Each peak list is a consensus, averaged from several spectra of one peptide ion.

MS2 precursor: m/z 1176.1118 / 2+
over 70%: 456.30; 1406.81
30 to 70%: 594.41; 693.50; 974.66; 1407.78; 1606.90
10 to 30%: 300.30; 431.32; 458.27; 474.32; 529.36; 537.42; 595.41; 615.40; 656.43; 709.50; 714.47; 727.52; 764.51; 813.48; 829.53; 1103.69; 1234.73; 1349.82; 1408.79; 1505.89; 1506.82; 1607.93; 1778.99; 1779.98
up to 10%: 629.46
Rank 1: VVTSSVTATVGDMEPLAVYAVNK 0.99
Formula: C103H171N25O35S | Calculated monoisotopic mass: 2350.2090 Da | Intensity explained: 84% | Bond coverage: 14 of 22 | Order taken from the database: V1-T3, T7-A8, P15-L16, A20-K23
Identified fragments: y4 431.32 | y5 594.41 | y6 693.50 | y7 764.51 | y9 974.66 | y10 1103.69 | y11 1234.73 | y12 1349.82 | y13 1406.81 | y14 1505.89 | y15 1606.90 | y17 1778.99 | b3 300.30 | b5 474.32 | b5-18 456.30 | b7-18 656.43 | b8-18 727.52 | b9-17 829.53 | y5 iso1 595.41 | y13 iso1 1407.78 | y14 iso1 1506.82 | y15 iso1 1607.93 | y17 iso1 1779.98

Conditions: The specimen is from Zea mays. Fragmented by HCD. Fragment m/z values are accurate only to about 0.5.